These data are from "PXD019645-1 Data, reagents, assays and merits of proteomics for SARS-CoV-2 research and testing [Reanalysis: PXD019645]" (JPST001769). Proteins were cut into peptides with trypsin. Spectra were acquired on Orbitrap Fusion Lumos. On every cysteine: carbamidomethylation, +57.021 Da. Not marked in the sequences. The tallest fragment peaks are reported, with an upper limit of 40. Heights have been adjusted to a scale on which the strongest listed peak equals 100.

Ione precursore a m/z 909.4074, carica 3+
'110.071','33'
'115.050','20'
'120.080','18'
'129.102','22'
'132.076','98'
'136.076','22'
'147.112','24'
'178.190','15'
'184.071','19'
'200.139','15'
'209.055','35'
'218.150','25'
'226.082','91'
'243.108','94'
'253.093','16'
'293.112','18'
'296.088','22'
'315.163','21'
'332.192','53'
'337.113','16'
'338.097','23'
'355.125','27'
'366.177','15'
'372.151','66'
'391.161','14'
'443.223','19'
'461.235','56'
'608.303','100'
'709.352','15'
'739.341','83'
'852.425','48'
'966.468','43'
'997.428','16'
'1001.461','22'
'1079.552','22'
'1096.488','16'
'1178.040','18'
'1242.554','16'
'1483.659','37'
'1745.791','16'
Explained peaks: y5 608.303, b2 243.108, b2-NH3 226.082, y6 739.341, b3 372.151, y4 461.235, y3 332.192, y7 852.425, y8 966.468, y12 1483.659, imm. H 110.071, b3-NH3 355.125, y2 218.150, y1 147.112, y9 1079.552, y1-H2O 129.102, imm. Y 136.076, y3-NH3 315.163, y4-H2O 443.223, imm. F 120.080, internal EY 293.112, y19(2+) 1178.040, y20(2+) 1242.554, internal DH 253.093, internal LDH 366.177, y2-H2O 200.139, internal FEN 391.161
Match: NQEYETLDHLECDLNLMFENAK
Chance of being right: 0.99
Modified residues: only the fixed ones; Bonds covered: 12 of 21; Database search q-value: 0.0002